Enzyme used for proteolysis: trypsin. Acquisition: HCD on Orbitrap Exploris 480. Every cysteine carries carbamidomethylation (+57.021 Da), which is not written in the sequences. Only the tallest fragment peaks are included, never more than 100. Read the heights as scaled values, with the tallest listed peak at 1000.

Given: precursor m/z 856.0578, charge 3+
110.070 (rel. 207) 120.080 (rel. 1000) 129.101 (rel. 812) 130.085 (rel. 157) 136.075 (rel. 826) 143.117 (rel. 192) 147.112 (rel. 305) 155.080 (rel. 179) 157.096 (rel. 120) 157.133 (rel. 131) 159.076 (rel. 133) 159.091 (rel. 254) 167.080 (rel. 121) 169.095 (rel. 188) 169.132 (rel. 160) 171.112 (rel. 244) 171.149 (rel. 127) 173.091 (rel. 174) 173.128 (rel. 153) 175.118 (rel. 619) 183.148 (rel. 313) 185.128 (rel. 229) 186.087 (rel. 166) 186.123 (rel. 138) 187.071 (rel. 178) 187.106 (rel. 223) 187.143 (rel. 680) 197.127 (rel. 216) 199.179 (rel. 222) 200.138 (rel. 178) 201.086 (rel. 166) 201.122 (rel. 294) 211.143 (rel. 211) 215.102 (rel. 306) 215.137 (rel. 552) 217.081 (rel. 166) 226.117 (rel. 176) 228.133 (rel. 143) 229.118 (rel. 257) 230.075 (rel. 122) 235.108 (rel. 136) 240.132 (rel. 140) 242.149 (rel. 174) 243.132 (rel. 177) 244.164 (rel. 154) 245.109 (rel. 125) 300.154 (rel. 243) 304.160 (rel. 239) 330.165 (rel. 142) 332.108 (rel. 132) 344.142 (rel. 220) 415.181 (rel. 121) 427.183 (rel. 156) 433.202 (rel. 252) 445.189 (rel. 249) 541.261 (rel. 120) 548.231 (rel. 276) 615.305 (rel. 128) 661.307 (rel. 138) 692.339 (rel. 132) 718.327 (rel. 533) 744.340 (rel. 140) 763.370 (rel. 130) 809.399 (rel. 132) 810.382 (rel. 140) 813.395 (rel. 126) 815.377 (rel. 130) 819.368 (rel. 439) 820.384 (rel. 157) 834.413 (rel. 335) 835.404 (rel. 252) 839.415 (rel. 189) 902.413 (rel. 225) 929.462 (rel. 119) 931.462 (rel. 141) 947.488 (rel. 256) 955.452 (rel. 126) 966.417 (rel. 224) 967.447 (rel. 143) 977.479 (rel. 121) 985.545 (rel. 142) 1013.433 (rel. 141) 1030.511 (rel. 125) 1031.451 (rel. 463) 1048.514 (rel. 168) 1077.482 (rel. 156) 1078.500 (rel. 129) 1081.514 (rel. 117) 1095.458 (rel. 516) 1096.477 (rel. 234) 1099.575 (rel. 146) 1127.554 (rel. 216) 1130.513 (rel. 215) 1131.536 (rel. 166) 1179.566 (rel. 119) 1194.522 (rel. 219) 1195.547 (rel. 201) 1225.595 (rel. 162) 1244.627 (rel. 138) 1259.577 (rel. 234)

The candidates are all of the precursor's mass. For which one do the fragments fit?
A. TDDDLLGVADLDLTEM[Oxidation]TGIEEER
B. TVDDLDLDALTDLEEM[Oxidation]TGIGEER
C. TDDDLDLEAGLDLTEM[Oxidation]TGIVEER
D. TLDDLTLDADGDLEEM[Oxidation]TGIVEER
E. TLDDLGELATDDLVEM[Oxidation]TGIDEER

E, namely TLDDLGELATDDLVEM[Oxidation]TGIDEER. b and y ions matched: 5 for A, 4 for B, 5 for C, 8 for D and 16 for E.

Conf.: very high, 99%
Assignments:
| m/z | ion |
|---|---|
| 175.118 | y1 |
| 187.143 | a2 |
| 197.127 | b2-H2O |
| 215.137 | b2 |
| 300.154 | int LGE |
| 304.160 | y2 |
| 330.165 | b3 |
| 332.108 | int TDD |
| 344.142 | int LDD |
| 415.181 | int DLGE |
| 427.183 | b4-H2O |
| 433.202 | y3 |
| 445.189 | b4 |
| 548.231 | y4 |
| 615.305 | b6 |
| 661.307 | y5 |
| 718.327 | y6 |
| 744.340 | b7 |
| 819.368 | y7 |
| 839.415 | b8-H2O |
| 902.413 | y8-CH4SO |
| 966.417 | y8 |
| 967.447 | y17-H2O²⁺ |
| 1095.458 | y9 |
| 1194.522 | y10 |
| 1259.577 | b12 |